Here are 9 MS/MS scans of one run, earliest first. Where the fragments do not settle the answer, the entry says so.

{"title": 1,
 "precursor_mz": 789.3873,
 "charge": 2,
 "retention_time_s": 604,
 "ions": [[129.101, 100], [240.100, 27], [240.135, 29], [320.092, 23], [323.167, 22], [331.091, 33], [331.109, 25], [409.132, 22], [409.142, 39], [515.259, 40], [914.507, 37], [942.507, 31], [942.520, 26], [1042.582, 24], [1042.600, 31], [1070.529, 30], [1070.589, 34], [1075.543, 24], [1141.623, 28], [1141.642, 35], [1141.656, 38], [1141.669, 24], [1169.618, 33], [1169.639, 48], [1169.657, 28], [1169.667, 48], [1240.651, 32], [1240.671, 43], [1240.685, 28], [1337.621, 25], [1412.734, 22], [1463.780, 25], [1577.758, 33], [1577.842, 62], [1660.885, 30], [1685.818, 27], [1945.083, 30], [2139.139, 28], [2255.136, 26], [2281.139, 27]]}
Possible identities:
1) IRESTGAQVQVAGDM(ox), probability 0.90
Precursor mass error: +5.4 ppm; Intensity explained: 21%
Ions assigned: 320.092 y3-H2O+ | 409.142 y4+ | 914.507 a9+ | 942.507 b9+ | 1141.642 a11+ | 1169.639 b11+ | 1240.671 b12+ | 1412.734 b14+

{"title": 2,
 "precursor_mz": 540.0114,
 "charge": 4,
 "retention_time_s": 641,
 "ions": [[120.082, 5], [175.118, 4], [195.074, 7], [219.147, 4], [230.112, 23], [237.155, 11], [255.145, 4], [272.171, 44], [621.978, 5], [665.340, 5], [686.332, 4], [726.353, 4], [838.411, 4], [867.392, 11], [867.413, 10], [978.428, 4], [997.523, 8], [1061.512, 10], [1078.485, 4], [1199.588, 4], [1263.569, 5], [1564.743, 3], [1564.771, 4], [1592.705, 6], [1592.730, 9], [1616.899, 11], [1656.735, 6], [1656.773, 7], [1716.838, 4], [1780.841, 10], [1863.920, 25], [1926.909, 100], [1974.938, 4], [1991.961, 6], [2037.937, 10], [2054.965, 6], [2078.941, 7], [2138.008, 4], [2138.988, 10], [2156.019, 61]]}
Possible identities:
1) TQFVRFDSDAASQRM(ox)EPR, probability 0.90
Precursor mass error: +4.4 ppm; Intensity explained: 30%
Ions assigned: 120.082 Imm-F | 175.118 y1+ | 230.112 b2+ | 255.145 y2-NH3+ | 272.171 y2+ | 686.332 y5-H2O+ | 1061.512 y9+ | 1078.485 b9-H2O+ | 1263.569 y11+ | 1592.730 b14-NH3+ | 1716.838 y15-CH4SO+ | 1780.841 y15+ | 1991.961 y17-CH4SO+ | 2037.937 y17-H2O+

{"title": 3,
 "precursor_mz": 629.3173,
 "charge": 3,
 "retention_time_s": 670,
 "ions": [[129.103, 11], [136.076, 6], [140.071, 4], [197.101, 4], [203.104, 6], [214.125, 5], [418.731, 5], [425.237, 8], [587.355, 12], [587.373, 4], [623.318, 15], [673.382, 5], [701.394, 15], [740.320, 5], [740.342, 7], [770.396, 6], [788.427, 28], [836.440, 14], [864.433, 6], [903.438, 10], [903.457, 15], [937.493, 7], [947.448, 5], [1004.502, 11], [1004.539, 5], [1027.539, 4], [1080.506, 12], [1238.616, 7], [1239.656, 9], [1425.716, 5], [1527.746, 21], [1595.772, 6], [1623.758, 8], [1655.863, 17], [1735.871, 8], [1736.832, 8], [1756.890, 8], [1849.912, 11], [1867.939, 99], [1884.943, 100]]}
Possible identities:
1) ETKGRFYTDSNGREIL, probability 0.99
Precursor mass error: -1.5 ppm; Intensity explained: 34%
Ions assigned: 136.076 Imm-Y | 203.104 a2+ | 587.355 y5+ | 623.318 precursor-H2O+++ | 701.394 y6+ | 788.427 y7+ | 864.433 b7-H2O+ | 903.457 y8+ | 1004.502 y9+ | 1080.506 b9-H2O+ | 1527.746 y13+ | 1623.758 b14-H2O+ | 1655.863 y14+ | 1736.832 b15-H2O+ | 1756.890 y15+

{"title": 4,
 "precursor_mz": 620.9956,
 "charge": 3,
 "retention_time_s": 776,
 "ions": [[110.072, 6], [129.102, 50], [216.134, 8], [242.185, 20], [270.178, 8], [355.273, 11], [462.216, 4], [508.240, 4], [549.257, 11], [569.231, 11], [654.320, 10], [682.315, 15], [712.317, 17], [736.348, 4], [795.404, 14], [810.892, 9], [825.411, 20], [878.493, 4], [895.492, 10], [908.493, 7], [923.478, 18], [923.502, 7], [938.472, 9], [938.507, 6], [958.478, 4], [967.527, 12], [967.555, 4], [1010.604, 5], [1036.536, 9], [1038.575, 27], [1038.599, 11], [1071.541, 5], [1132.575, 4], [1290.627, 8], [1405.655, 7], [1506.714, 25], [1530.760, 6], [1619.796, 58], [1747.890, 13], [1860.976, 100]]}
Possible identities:
1) LKITDSAGHILYSKEDA, probability 0.99
Precursor mass error: +1.1 ppm; Intensity explained: 56%
Ions assigned: 110.072 Imm-H | 242.185 b2+ | 355.273 b3+ | 462.216 y4+ | 508.240 int(YSKE) | 549.257 y5+ | 712.317 y6+ | 825.411 y7+ | 923.502 b9+ | 938.472 y8+ | 1132.575 y10+ | 1290.627 y12+ | 1405.655 y13+ | 1506.714 y14+ | 1619.796 y15+ | 1747.890 y16+ | 1860.976 precursor+

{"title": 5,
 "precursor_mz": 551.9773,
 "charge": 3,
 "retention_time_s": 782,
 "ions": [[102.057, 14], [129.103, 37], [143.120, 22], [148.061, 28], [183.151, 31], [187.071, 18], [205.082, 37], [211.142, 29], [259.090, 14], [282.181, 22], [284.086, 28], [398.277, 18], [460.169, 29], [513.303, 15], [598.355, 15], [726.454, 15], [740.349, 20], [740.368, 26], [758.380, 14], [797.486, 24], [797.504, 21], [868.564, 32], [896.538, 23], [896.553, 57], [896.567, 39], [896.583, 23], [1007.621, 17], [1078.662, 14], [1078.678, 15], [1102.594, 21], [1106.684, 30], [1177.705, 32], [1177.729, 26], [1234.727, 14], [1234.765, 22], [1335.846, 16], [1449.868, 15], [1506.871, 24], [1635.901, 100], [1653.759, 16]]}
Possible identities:
1) GIKVDKGVVPLAGTNGE, probability 0.99
Precursor mass error: +0.2 ppm; Intensity explained: 45%
Ions assigned: 143.120 a2+ | 148.061 y1+ | 187.071 y2-H2O+ | 205.082 y2+ | 282.181 b3-NH3+ | 398.277 b4+ | 460.169 y5-NH3+ | 513.303 b5+ | 740.349 y8-H2O+ | 758.380 y8+ | 797.486 b8+ | 868.564 a9+ | 896.553 b9+ | 1106.684 b11+ | 1177.729 b12+ | 1234.765 b13+ | 1449.868 b15+ | 1506.871 b16+

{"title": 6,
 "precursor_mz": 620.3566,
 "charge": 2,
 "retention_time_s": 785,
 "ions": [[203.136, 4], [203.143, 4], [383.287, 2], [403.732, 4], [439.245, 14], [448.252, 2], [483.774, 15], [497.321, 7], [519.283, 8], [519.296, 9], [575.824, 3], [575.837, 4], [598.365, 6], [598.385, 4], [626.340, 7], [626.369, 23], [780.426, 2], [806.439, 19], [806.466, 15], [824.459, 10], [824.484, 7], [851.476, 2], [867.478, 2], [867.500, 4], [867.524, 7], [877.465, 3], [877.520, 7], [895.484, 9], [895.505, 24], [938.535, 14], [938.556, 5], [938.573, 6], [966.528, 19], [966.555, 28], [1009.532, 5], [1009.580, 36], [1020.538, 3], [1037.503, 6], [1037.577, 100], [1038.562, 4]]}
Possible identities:
1) RIINEPTAAAIA, probability 0.95
Precursor mass error: +0.3 ppm; Intensity explained: 66%
Ions assigned: 203.136 y2+ | 403.732 b7-H2O++ | 439.245 b8-H2O++ | 448.252 b8++ | 483.774 b9++ | 497.321 b4+ | 519.296 b10++ | 575.837 b11++ | 598.365 a5+ | 626.369 b5+ | 806.439 b7-H2O+ | 824.459 b7+ | 895.505 b8+ | 966.528 b9+ | 1009.580 a10+ | 1020.538 b10-NH3+ | 1037.577 b10+

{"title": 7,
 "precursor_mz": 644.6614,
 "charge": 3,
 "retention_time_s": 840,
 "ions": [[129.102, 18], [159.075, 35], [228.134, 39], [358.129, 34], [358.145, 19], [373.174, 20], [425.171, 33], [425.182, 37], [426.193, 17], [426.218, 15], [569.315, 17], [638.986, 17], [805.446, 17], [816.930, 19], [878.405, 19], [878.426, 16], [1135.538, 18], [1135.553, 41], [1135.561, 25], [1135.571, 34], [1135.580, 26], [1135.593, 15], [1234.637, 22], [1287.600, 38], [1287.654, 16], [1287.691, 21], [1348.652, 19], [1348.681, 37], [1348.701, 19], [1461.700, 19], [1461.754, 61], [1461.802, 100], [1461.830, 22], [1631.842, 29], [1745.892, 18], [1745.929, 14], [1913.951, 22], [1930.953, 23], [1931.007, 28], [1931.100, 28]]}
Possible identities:
1) DANGILNVSAVDKSTGKEN, probability 0.90
Precursor mass error: +1.4 ppm; Intensity explained: 30%
Ions assigned: 159.075 a2+ | 358.129 b4+ | 373.174 y3-NH3+ | 638.986 precursor-NH3+++ | 878.426 y8+ | 1135.561 y11+ | 1234.637 y12+ | 1348.681 y13+ | 1461.754 y14+ | 1631.842 y16+ | 1745.892 y17+

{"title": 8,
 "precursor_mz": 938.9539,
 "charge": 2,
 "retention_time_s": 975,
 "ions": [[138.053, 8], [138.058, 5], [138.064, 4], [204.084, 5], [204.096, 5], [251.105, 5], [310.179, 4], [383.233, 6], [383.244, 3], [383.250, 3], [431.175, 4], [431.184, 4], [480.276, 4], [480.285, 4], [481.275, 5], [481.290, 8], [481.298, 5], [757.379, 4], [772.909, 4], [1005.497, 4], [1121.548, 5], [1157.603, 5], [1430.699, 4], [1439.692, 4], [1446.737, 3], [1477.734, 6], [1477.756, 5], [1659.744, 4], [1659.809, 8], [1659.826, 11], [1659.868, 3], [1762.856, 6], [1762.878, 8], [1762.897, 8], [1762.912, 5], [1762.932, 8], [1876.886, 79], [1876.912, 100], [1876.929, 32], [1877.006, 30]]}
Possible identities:
1) DVGEYRAVTELGRPDAE, probability 0.60
Ions assigned: 431.175 y4+ | 757.379 y7+ | 1446.737 b13+ | 1876.912 precursor+

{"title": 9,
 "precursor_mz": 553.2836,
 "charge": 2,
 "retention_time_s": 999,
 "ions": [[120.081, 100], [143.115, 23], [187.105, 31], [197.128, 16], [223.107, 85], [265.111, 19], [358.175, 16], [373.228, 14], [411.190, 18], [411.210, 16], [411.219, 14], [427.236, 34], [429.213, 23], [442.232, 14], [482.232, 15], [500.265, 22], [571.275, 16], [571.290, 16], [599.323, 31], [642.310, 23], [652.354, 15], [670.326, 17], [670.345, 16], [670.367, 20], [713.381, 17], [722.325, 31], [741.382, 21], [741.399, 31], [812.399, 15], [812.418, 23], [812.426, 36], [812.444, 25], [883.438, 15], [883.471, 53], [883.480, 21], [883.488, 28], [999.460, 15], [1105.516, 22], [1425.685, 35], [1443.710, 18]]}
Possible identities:
1) AVAASGAAAAAAFG, probability 0.85
Precursor mass error: -3.4 ppm; Intensity explained: 35%
Ions assigned: 120.081 Imm-F | 223.107 y2+ | 599.323 b8+ | 652.354 b9-H2O+ | 670.345 b9+ | 741.382 b10+ | 812.426 b11+ | 883.471 b12+

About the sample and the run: Taxonomy: Homo sapiens. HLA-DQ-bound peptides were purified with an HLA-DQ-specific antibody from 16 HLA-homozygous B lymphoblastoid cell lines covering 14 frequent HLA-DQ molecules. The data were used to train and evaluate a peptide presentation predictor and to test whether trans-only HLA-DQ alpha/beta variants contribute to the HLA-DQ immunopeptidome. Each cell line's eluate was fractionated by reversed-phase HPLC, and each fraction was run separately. The sample: run type: fraction series; strain: IHW09090; material: HLA-homozygous B lymphoblastoid cells; medium: RPMI with 15% fetal bovine serum and sodium pyruvate; extract: HLA-DQ-bound peptides (SPVL3 antibody affinity eluate); fraction: RP-HPLC fraction 19. Peptides analyzed as is, no protease digest. The mass spectrometer was TripleTOF 5600.